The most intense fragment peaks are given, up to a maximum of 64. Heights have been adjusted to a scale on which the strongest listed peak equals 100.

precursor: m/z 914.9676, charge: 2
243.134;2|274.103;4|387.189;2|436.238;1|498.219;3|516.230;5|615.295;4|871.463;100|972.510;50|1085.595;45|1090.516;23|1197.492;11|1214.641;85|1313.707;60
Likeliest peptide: SGELEVELTPQGTLAER
P(correct): 90%
Next best: none
Calculated mass: 1827.9214 Da | Precursor mass error: -0.4 ppm | Cleavages seen: 7 of 16 | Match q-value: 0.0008 | Taxon: Homo sapiens | Peptide ends: one end was not made by the enzyme
Peak annotations:
m/z 243.134: int EL
m/z 274.103: b3
m/z 387.189: b4
m/z 436.238: y8^2
m/z 498.219: b5-H2O
m/z 516.230: b5
m/z 615.295: b6
m/z 871.463: y8
m/z 972.510: y9
m/z 1085.595: y10
m/z 1214.641: y11
m/z 1313.707: y12

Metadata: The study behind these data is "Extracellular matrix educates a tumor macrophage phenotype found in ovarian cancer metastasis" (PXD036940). The sample comes from Homo sapiens. Experimental condition: clinical group: ovarian cancer metastasis; extract: ECM enrichment, urea solubilization, trypsin digest. enzyme=trypsin. The instrument used was Q Exactive.